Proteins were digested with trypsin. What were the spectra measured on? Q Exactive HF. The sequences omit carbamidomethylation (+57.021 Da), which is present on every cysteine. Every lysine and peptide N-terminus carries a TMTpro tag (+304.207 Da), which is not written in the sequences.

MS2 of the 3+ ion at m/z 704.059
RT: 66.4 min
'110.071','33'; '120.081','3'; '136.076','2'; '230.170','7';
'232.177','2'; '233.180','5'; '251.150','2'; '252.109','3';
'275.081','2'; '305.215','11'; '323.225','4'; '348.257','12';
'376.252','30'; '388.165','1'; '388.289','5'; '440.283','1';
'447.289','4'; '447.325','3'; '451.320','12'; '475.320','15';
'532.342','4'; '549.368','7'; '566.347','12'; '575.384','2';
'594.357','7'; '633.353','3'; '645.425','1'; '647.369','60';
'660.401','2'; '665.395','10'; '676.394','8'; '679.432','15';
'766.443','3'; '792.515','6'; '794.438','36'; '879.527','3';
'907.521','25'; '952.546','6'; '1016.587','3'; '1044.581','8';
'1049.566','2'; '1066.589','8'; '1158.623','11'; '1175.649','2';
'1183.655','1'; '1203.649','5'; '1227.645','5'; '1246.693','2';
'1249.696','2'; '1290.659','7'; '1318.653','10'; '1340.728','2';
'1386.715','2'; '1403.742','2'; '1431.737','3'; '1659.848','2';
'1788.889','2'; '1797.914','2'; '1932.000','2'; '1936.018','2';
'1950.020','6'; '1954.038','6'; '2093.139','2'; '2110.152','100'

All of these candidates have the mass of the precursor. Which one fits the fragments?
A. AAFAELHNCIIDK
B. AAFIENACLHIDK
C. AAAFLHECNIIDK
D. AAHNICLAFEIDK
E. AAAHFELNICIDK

Candidate A. In terms of matched b and y ions, the counts are 18 for A, 9 for B, 12 for C, 7 for D and 11 for E.

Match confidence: 0.99
Ions assigned: Imm-H 110.071; Imm-F 120.081; int(LH) 251.150; int(HN) 252.109; int(NC) 275.081; tag ion 305.215; a1 348.257; b1 376.252; int(NCI) 388.165; b2 447.289; y1 451.320; y2 566.347; b3 594.357; b4 665.395; y3 679.432; a5 766.443; y4 792.515; b5 794.438; a6 879.527; b6 907.521; y5 952.546; a7 1016.587; b7 1044.581; y6-NH3 1049.566; y6 1066.589; b8 1158.623; y7 1203.649; a9 1290.659; b9 1318.653; a10 1403.742; b10 1431.737; b12 1659.848; p 2110.152